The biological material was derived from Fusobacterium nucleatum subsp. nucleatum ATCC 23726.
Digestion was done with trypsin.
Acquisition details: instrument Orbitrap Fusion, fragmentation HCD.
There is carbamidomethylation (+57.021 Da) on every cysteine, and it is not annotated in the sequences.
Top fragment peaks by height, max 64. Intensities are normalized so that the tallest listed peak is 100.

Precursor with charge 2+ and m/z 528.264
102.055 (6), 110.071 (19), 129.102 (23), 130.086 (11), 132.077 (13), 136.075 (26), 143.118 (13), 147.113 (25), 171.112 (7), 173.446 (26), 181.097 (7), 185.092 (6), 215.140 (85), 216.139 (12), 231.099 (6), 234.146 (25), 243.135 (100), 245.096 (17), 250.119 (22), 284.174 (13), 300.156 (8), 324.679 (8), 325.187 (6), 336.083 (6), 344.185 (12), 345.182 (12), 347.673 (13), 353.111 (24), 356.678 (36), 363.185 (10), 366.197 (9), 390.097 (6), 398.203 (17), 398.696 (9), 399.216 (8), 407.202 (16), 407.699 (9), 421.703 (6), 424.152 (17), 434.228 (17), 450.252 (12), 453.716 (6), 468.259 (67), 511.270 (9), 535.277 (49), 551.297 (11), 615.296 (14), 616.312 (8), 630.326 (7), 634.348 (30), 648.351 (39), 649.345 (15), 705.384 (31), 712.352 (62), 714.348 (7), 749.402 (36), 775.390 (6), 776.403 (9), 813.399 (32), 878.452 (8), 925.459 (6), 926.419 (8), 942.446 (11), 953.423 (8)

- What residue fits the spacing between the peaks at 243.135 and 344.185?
  Gap: 101.050 | Match: threonine (T) | Residue mass: 101.048

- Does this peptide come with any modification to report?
  Yes. Mods: oxidation on M5.

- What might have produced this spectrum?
  LETPM(+15.99)PSHK
Confidence: 99%

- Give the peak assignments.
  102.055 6 Imm-E
110.071 19 Imm-H
129.102 23 y1-H2O+
130.086 11 y1-NH3+
132.077 13 ?
136.075 26 ?
143.118 13 ?
147.113 25 y1+
171.112 7 ?
173.446 26 ?
181.097 7 ?
185.092 6 PS internal
215.140 85 a2+
216.139 12 ?
231.099 6 ET internal
234.146 25 ?
243.135 100 b2+
245.096 17 PM(+15.99) internal
250.119 22 ?
284.174 13 y2+
300.156 8 ?
324.679 8 y6-CH4SO++
325.187 6 ?
336.083 6 ?
344.185 12 b3+
345.182 12 ?
347.673 13 y6-H2O++
353.111 24 ?
356.678 36 y6++
363.185 10 ?
366.197 9 ?
390.097 6 ?
398.203 17 y7-H2O++
398.696 9 ?
399.216 8 ?
407.202 16 y7++
407.699 9 ?
421.703 6 ?
424.152 17 ?
434.228 17 ?
450.252 12 y4-H2O+
453.716 6 ?
468.259 67 y4+
511.270 9 ?
535.277 49 ?
551.297 11 y5-CH4SO+
615.296 14 y5+
616.312 8 ?
630.326 7 ?
634.348 30 ?
648.351 39 y6-CH4SO+
649.345 15 ?
705.384 31 ?
712.352 62 y6+
714.348 7 ?
749.402 36 y7-CH4SO+
775.390 6 ?
776.403 9 ?
813.399 32 y7+
878.452 8 ?
925.459 6 ?
926.419 8 ?
942.446 11 y8+
953.423 8 ?

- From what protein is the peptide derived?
  Acetate kinase (ackA, Q8RED7), residues 54 to 62.

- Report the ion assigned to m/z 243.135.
  m/z 243.135 is assigned as b2+, that is, the first 2 residues (LE), charge 1+.